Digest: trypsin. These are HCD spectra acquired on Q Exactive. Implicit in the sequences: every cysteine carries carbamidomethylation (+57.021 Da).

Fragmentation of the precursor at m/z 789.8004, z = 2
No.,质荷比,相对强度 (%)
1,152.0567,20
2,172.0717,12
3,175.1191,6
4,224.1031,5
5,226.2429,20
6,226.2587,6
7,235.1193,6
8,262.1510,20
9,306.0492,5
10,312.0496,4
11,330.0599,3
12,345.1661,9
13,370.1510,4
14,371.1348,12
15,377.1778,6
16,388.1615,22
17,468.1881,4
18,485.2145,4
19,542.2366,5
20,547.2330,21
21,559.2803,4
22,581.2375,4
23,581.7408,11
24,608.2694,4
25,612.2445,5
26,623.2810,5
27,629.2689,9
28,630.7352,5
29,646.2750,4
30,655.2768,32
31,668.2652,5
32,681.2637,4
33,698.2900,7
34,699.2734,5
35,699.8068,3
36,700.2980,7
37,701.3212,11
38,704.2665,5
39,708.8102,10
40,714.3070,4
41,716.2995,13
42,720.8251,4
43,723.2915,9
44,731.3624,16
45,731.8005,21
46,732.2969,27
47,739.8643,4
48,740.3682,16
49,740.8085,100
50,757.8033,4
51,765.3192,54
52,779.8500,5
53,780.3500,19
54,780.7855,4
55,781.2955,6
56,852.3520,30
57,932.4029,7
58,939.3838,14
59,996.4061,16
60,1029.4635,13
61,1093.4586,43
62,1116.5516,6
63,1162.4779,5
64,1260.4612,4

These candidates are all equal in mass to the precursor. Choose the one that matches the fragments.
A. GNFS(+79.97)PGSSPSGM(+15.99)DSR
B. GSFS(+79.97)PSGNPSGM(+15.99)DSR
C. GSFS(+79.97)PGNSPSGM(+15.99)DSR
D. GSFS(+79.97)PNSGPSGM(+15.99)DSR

A, namely GNFS(+79.97)PGSSPSGM(+15.99)DSR. The b and y ions that match come to 15 for A, 6 for B, 7 for C and 6 for D.

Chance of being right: 0.99
Explained peaks:
* 172.0717 = b(2)
* 175.1191 = y(1)
* 262.1510 = y(2)
* 377.1778 = y(3)
* 388.1615 = b(4)-H3PO4
* 485.2145 = b(5)-H3PO4
* 542.2366 = b(6)-H3PO4
* 547.2330 = y(11)++
* 581.2375 = y(5)
* 581.7408 = y(12)-H3PO4++
* 629.2689 = b(7)-H3PO4
* 630.7352 = y(12)++
* 655.2768 = y(13)-H3PO4++
* 668.2652 = y(6)
* 701.3212 = y(7)-CH4SO
* 704.2665 = y(13)++
* 716.2995 = b(8)-H3PO4
* 740.8085 = precursor-H3PO4++
* 757.8033 = precursor-CH4SO++
* 765.3192 = y(7)
* 852.3520 = y(8)
* 932.4029 = y(10)-CH4SO
* 939.3838 = y(9)
* 996.4061 = y(10)
* 1029.4635 = y(11)-CH4SO
* 1093.4586 = y(11)
* 1162.4779 = y(12)-H3PO4
* 1260.4612 = y(12)